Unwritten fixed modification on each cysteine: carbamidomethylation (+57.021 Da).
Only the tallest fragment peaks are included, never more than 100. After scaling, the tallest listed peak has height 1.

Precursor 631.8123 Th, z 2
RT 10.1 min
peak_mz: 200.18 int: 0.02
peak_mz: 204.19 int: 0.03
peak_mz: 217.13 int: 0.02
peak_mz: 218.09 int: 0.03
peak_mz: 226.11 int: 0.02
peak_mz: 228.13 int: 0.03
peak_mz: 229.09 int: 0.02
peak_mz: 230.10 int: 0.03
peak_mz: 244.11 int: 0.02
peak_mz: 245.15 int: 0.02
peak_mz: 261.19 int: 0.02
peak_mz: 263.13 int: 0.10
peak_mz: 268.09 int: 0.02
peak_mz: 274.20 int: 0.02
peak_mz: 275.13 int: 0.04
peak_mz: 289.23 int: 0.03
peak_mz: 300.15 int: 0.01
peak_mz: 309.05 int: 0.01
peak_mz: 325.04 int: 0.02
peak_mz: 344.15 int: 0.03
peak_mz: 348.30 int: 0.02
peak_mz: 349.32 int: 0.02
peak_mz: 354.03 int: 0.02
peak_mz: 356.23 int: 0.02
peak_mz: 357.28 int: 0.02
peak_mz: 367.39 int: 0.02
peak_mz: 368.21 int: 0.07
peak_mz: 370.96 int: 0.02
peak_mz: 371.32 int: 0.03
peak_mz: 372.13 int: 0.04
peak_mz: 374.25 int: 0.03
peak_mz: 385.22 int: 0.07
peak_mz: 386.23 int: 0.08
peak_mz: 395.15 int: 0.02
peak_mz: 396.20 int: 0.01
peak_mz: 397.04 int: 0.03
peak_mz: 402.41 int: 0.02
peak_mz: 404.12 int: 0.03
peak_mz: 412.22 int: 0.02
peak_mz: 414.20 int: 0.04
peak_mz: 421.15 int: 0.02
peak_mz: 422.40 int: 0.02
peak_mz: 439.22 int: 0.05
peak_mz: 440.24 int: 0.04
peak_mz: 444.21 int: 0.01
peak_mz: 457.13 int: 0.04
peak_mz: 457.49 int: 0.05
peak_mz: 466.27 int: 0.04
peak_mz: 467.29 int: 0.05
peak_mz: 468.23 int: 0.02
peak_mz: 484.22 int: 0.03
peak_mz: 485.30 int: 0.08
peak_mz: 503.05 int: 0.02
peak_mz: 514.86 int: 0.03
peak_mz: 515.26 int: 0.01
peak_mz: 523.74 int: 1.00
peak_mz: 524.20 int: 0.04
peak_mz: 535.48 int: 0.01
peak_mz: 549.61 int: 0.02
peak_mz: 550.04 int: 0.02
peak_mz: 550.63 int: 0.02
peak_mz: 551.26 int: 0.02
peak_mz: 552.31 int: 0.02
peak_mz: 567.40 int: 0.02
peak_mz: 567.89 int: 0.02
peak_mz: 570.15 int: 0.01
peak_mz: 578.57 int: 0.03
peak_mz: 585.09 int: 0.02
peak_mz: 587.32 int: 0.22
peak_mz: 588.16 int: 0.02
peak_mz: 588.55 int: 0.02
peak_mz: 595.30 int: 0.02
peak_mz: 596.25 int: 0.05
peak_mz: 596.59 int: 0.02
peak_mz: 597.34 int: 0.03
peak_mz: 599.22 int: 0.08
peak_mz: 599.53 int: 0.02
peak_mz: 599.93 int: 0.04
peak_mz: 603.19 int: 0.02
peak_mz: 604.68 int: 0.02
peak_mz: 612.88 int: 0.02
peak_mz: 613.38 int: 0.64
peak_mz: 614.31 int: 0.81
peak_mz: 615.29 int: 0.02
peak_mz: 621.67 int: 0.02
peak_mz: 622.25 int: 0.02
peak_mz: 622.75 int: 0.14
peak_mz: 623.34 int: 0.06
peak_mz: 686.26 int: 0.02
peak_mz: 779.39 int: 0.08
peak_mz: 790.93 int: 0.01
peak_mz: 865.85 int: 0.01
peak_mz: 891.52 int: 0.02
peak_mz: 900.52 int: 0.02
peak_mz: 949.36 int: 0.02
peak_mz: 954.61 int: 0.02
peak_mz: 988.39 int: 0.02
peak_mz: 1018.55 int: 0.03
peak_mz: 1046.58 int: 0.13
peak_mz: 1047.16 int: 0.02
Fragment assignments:
275.13	y2
404.12	y3
779.39	y7
949.36	y9
1046.58	y10
523.74	y10^2
371.32	b4
484.22	b5
988.39	b10
386.23	y3-18
466.27	b5-18
622.75	p-18^2
Assignment: SEPGLSNSSEKK - high
Calculated mass: 1261.6150 Da; Share of listed intensity explained: 29%; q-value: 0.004; Measured neutral mass: 1261.610 Da; Residues whose order the peaks leave open: S1-E2, S6-S9

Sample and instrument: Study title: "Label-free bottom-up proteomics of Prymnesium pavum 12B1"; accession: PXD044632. Sample origin: Prymnesium parvum. Sample details: strain: 12B1; material: lyophilized cell pellet; extract: tryptic peptides (urea/SDS lysate). Protease: trypsin. For these measurements the instrument was Orbitrap Fusion and fragmentation was done by CID. Low-resolution MS/MS; allow 0.5 m/z on fragment masses.